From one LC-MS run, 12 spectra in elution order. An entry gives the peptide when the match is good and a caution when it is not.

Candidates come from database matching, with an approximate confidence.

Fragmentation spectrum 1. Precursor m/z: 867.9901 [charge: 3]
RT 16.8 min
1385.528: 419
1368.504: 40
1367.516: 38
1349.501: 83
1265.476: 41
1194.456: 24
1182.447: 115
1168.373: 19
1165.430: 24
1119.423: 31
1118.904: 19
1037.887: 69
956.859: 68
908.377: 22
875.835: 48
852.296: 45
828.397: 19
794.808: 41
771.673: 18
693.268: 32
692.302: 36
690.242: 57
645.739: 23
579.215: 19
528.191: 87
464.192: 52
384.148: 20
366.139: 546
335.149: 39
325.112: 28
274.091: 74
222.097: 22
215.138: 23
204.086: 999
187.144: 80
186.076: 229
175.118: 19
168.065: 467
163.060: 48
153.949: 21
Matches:
#1 NC[Carbamidomethyl]TDIDEC[Carbamidomethyl]R plus an N-glycan near 1420 Da; its composition is open	0.90
Peak identities:
- 168.07: HexNAc-2H2O oxonium
- 175.12: y1
- 186.08: HexNAc-H2O oxonium
- 204.09: HexNAc oxonium
- 335.15: y2
- 366.14: HexHexNAc oxonium
- 464.19: y3
- 528.19: Hex2HexNAc oxonium
- 579.22: y4
- 692.30: y5
- 693.27: Y1++
- 794.81: Y2++
- 875.84: Y3++
- 908.38: y7
- 956.86: Y4++
- 1037.89: Y5++
- 1182.45: Y0
- 1385.53: Y1

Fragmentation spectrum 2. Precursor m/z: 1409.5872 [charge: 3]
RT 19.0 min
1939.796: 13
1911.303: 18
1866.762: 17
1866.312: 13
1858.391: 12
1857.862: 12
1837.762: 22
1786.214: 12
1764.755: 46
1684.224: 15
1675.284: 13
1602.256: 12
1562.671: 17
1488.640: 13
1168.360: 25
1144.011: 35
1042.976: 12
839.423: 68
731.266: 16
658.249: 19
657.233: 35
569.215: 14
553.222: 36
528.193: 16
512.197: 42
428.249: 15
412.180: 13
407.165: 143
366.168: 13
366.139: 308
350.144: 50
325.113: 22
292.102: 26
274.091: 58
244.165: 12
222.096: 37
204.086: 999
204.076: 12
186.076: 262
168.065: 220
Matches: unidentified

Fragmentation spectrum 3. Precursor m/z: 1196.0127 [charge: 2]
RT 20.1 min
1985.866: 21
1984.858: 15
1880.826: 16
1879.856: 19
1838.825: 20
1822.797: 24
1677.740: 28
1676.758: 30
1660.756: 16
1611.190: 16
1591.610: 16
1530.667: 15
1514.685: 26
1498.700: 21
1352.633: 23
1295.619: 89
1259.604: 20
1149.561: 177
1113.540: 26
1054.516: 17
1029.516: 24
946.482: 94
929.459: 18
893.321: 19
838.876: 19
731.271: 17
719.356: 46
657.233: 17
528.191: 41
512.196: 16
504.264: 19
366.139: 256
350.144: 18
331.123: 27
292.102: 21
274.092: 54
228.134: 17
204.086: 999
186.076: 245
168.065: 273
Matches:
#1 NISQDLEK with an N-glycan of about 1445 Da, composition not settled	0.90
Peak identities:
- 168.07: HexNAc-2H2O oxonium
- 186.08: HexNAc-H2O oxonium
- 204.09: HexNAc oxonium
- 228.13: b2
- 331.12: internal SQD
- 366.14: HexHexNAc oxonium
- 504.26: y4
- 512.20: HexHexNAcFuc oxonium
- 528.19: Hex2HexNAc oxonium
- 719.36: y6
- 838.88: Y4++
- 946.48: Y0
- 1149.56: Y1
- 1295.62: Y1+Fuc
- 1352.63: Y2
- 1498.70: Y2+Fuc
- 1514.69: Y3
- 1676.76: Y4
- 1838.83: Y5

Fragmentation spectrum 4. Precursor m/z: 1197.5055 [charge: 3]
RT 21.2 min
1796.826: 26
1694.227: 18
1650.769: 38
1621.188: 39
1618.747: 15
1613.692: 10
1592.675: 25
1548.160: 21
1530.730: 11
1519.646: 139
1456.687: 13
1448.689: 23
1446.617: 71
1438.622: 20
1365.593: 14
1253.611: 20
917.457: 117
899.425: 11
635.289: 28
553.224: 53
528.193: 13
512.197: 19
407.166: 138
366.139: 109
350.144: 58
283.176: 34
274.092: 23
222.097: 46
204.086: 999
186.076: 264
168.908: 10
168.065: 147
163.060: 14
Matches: no confident match

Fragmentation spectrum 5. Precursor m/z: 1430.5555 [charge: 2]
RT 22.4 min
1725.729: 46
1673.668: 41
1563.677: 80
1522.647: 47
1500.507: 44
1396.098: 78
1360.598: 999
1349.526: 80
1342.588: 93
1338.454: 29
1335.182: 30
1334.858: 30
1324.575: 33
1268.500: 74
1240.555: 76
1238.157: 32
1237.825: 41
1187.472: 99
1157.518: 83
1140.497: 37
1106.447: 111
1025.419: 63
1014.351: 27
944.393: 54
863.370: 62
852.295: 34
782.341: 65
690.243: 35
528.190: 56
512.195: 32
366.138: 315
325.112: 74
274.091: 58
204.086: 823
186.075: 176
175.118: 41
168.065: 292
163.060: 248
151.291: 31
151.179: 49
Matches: not identified

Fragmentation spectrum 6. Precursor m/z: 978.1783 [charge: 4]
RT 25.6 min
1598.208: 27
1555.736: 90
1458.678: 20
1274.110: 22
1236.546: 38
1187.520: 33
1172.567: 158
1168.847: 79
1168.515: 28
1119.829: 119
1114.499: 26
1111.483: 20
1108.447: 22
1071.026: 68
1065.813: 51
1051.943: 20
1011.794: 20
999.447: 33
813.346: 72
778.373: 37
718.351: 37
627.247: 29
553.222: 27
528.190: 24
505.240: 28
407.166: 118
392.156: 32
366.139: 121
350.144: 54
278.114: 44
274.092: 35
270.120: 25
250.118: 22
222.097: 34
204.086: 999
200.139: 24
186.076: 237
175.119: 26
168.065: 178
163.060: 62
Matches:
#1 NLTEKPPHIEVYETAEDR plus an N-glycan near 1769 Da; its composition is open	0.90
Peak identities:
- 168.07: HexNAc-2H2O oxonium
- 175.12: y1
- 186.08: HexNAc-H2O oxonium
- 200.14: a2
- 204.09: HexNAc oxonium
- 366.14: HexHexNAc oxonium
- 528.19: Hex2HexNAc oxonium
- 778.37: y13++
- 1011.79: Y5+++
- 1071.03: Y0++
- 1111.48: y9
- 1172.57: Y1++
- 1274.11: Y2++
- 1458.68: y12
- 1555.74: y13

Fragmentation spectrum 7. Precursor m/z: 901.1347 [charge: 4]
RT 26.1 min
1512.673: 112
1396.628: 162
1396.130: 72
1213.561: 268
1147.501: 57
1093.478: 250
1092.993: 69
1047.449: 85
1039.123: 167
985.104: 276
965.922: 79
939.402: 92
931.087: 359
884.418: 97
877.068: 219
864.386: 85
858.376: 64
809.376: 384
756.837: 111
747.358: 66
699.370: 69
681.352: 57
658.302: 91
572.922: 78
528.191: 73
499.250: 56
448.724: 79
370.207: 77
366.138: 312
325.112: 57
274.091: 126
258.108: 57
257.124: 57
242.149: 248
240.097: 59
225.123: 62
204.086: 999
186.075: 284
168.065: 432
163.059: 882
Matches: unknown

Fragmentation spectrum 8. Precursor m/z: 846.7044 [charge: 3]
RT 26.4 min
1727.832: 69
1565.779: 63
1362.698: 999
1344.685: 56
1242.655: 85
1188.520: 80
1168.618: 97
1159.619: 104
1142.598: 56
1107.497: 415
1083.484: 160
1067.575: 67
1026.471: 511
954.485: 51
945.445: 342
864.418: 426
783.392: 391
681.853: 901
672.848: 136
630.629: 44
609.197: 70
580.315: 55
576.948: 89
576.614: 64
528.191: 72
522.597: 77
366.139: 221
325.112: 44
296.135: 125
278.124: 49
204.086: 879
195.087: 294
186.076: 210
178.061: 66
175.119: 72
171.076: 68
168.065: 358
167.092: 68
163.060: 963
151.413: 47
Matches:
#1 GHTLTLN[Glycan:HexNAc2Hex6]FTR	0.90
Peak identities:
- 167.09: a2
- 168.07: HexNAc-2H2O oxonium
- 175.12: y1
- 186.08: HexNAc-H2O oxonium
- 195.09: b2
- 204.09: HexNAc oxonium
- 278.12: b3-H2O
- 296.14: b3
- 366.14: HexHexNAc oxonium
- 522.60: Y2+++
- 528.19: Hex2HexNAc oxonium
- 576.61: Y3+++
- 576.95: Y3+++ iso1
- 580.32: Y0++
- 630.63: Y4+++
- 681.85: Y1++
- 783.39: Y2++
- 864.42: Y3++
- 945.45: Y4++
- 1026.47: Y5++
- 1159.62: Y0
- 1362.70: Y1
- 1565.78: Y2
- 1727.83: Y3

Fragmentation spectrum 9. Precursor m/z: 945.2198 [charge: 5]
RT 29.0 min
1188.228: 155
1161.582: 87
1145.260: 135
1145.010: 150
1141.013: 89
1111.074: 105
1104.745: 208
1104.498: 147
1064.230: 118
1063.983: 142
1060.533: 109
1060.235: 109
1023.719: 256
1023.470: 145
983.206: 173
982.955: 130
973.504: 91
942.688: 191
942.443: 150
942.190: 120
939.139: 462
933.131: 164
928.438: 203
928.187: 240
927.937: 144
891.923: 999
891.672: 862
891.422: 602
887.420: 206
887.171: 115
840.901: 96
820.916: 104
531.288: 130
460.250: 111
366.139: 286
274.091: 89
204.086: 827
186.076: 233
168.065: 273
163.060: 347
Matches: no confident match

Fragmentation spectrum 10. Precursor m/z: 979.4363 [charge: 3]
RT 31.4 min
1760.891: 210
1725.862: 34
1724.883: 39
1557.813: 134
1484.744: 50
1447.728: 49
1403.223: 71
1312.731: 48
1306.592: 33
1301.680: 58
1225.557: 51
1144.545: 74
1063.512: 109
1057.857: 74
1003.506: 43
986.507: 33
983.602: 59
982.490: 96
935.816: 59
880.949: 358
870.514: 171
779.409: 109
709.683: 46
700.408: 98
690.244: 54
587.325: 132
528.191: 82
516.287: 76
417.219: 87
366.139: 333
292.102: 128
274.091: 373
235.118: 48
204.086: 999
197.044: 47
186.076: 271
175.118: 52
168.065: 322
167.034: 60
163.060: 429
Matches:
#1 NMSNQLGLLAVNQR plus an N-glycan near 1378 Da; its composition is open	0.90
Peak identities:
- 168.07: HexNAc-2H2O oxonium
- 175.12: y1
- 186.08: HexNAc-H2O oxonium
- 204.09: HexNAc oxonium
- 366.14: HexHexNAc oxonium
- 417.22: y3
- 516.29: y4
- 528.19: Hex2HexNAc oxonium
- 587.33: y5
- 700.41: y6
- 779.41: Y0++
- 870.51: y8
- 880.95: Y1++
- 982.49: Y2++
- 983.60: y9
- 1063.51: Y3++
- 1144.55: Y4++
- 1225.56: Y5++
- 1312.73: y12
- 1557.81: Y0
- 1760.89: Y1

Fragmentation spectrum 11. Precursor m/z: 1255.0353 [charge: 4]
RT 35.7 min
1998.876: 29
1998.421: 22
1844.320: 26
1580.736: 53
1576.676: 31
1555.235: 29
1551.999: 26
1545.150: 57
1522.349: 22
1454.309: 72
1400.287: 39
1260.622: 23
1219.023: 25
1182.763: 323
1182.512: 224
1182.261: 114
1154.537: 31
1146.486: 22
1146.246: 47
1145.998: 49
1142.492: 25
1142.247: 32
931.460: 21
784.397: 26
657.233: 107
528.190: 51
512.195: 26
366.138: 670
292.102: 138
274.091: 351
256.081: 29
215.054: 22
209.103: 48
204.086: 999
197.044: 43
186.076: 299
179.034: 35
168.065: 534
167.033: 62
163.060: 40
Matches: none found

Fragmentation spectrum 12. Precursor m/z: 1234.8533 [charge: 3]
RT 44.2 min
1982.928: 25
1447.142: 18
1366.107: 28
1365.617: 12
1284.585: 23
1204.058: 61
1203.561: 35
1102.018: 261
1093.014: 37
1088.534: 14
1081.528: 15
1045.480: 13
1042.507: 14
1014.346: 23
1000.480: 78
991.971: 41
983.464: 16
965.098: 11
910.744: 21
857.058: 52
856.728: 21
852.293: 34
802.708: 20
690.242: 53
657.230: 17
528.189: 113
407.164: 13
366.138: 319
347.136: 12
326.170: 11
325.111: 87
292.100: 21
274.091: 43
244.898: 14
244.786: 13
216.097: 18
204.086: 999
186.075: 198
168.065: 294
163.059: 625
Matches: unidentified

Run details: Digest: trypsin. MS/MS fragmentation: HCD.